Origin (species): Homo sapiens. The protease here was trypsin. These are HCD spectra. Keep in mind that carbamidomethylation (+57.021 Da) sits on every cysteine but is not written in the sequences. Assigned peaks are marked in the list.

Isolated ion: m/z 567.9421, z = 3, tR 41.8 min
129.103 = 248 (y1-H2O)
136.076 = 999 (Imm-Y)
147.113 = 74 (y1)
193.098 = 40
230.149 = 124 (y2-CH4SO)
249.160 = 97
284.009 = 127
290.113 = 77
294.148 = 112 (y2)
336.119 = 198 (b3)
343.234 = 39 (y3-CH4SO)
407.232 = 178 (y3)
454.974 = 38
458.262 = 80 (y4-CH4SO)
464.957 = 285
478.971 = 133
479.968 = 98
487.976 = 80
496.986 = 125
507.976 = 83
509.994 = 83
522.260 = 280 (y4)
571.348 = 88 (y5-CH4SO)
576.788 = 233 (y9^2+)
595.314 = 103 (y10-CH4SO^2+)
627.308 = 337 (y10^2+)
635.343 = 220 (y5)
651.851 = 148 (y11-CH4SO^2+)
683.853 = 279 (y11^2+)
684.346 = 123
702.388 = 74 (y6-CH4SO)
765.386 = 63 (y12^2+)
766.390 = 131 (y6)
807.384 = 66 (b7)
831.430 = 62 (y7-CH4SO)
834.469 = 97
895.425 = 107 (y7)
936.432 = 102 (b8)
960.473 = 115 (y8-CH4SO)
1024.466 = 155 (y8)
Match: DGYITKEEMLDIM(+15.99)K
Confidence: 0.99
Could also be: none
Modifications: oxidation on M13
Share of listed intensity explained: 76%
Organism: Homo sapiens
Measured neutral mass: 1700.804 Da
Order not shown by the fragments: D1-G2